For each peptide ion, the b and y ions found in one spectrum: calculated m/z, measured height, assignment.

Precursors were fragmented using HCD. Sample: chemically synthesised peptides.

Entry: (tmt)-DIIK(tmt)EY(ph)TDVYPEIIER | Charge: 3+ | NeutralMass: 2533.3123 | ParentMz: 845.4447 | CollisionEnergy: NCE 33
#m/z (Th),Rel. Int. (%),ion
175.119,38.0,y1
304.162,6.0,y2
345.197,25.0,b1
378.716,3.0,y6²⁺
417.246,4.0,y3
458.281,14.0,b2
464.815,19.0,b4²⁺
529.337,23.0,b5²⁺
530.330,18.0,y4
571.365,13.0,b3
650.851,15.0,b6²⁺
701.375,5.0,b7²⁺
756.425,38.0,y6
758.889,100.0,b8²⁺
808.423,32.0,b9²⁺
889.955,47.0,b10²⁺
919.488,20.0,y7
982.484,12.0,y13²⁺
1003.002,22.0,b12²⁺
1018.557,33.0,y8
1039.026,10.0,y14²⁺
1059.544,11.0,b13²⁺
1095.568,13.0,y15²⁺
1133.584,6.0,y9
1180.608,16.0,b15²⁺
1234.631,5.0,y10
1477.661,4.0,y11
1606.704,4.0,y12

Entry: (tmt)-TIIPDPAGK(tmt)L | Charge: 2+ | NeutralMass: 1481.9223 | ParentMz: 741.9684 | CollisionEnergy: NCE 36
#m/z (Th),Rel. Int. (%),ion
331.218,33.0,b1
357.739,1.0,y5²⁺
444.302,70.0,b2
489.360,5.0,y2
546.381,11.0,y3
557.386,54.0,b3
617.418,2.0,y4
676.421,3.0,b9²⁺
714.471,100.0,y5
769.466,34.0,b5
829.498,4.0,y6
926.551,41.0,y7
1039.635,6.0,y8
1152.719,3.0,y9

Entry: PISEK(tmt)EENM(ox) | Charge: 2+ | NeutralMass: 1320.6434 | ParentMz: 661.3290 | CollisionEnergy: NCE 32
#m/z (Th),Rel. Int. (%),ion
166.053,37.0,y1
211.144,34.0,b2
280.096,47.0,y2
298.176,15.0,b3
392.742,7.0,b5²⁺
409.139,4.0,y3
427.219,8.0,b4
457.263,9.0,b6²⁺
521.785,18.0,b7²⁺
556.261,7.0,y7²⁺
578.806,31.0,b8²⁺
612.803,5.0,y8²⁺
784.477,18.0,b5
895.439,16.0,y5
913.519,25.0,b6
1024.482,20.0,y6
1042.562,43.0,b7
1111.514,100.0,y7
1156.605,18.0,b8
1224.598,12.0,y8

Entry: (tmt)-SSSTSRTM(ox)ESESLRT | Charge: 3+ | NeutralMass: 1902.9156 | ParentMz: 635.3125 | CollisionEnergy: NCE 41
#m/z (Th),Rel. Int. (%),ion
120.066,15.4,y1
276.167,15.4,y2
317.202,28.6,b1
389.251,14.3,y3
404.234,51.7,b2
418.227,48.3,b6²⁺
468.751,12.1,b7²⁺
476.283,89.0,y4
491.266,52.7,b3
592.314,85.7,b4
605.325,39.6,y5
606.790,18.7,b9²⁺
650.306,11.0,b10²⁺
679.346,59.3,b5
692.357,100.0,y6
714.827,27.5,b11²⁺
758.343,31.9,b12²⁺
814.885,11.0,b13²⁺
821.400,59.3,y7

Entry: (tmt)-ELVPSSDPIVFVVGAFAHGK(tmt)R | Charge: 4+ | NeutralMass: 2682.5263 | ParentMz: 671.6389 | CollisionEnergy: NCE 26
#m/z (Th),Rel. Int. (%),ion
399.251,2.4,y5²⁺
424.258,1.2,y10³⁺
472.297,3.5,b2
472.785,2.4,y6²⁺
473.280,3.5,y11³⁺
506.303,4.7,y12³⁺
508.304,7.1,y7²⁺
536.814,48.2,y8²⁺
571.365,37.6,b3
576.349,28.2,y14³⁺
586.349,49.4,y9²⁺
614.691,1.2,y15³⁺
635.883,44.7,y10²⁺
705.063,4.7,y18³⁺
709.417,100.0,y11²⁺
755.450,2.4,b5
758.951,68.2,y12²⁺
815.493,9.4,y13²⁺
842.482,5.9,b6
864.020,23.5,y14²⁺
921.533,3.5,y15²⁺
957.509,43.5,b7
1008.565,1.2,y17²⁺
1167.646,9.4,b9
1266.714,3.5,b10

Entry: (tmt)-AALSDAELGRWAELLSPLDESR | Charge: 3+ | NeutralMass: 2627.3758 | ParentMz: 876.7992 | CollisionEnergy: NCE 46
#m/z (Th),Rel. Int. (%),ion
175.119,66.0,y1
262.151,100.0,y2
301.207,66.0,b1
372.244,64.0,b2
391.194,87.0,y3
485.328,28.0,b3
506.221,9.0,y4
572.361,10.0,b4
607.341,6.0,b10²⁺
619.305,4.0,y5
687.387,69.0,b5
716.357,15.0,y6
735.899,4.0,b12²⁺
758.425,22.0,b6
786.412,8.0,y13²⁺
800.420,16.0,b13²⁺
803.389,12.0,y7
856.962,5.0,b14²⁺
871.465,3.0,y15²⁺
887.467,30.0,b7
916.473,10.0,y8
971.505,3.0,y17²⁺
1000.551,6.0,b8
1029.557,9.0,y9
1057.573,3.0,b9
1158.600,4.0,y10
1229.637,6.0,y11
1415.717,4.0,y12

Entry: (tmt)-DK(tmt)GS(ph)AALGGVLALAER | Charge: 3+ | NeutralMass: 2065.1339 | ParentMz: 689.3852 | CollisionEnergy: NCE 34
#m/z (Th),Rel. Int. (%),ion
175.119,64.0,y1
345.197,31.0,b1
375.199,14.0,y3
380.242,21.0,b3²⁺
414.751,92.0,y8²⁺
463.741,12.0,b4²⁺
534.778,35.0,b6²⁺
559.320,26.0,y5
570.840,23.0,y12²⁺
591.320,17.0,b7²⁺
672.404,34.0,y6
789.936,17.0,b12²⁺
828.494,25.0,y8
861.479,13.0,y15²⁺
885.515,100.0,y9
946.518,12.0,b15²⁺
998.599,40.0,y10
1069.636,22.0,y11
1140.674,32.0,y12

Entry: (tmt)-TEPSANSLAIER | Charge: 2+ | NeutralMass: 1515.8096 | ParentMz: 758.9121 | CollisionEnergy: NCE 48
#m/z (Th),Rel. Int. (%),ion
175.119,100.0,y1
304.162,10.0,y2
331.218,47.0,b1
417.246,8.0,y3
460.260,63.0,b2
488.283,10.0,y4
557.313,4.0,b3
601.367,7.0,y5
644.345,26.0,b4
688.399,8.0,y6
715.382,25.0,b5
802.442,5.0,y7
829.425,18.0,b6
873.479,4.0,y8
916.457,16.0,b7
960.511,3.0,y9
1029.541,3.0,b8
1057.564,14.0,y10
1100.578,2.0,b9
1186.606,2.0,y11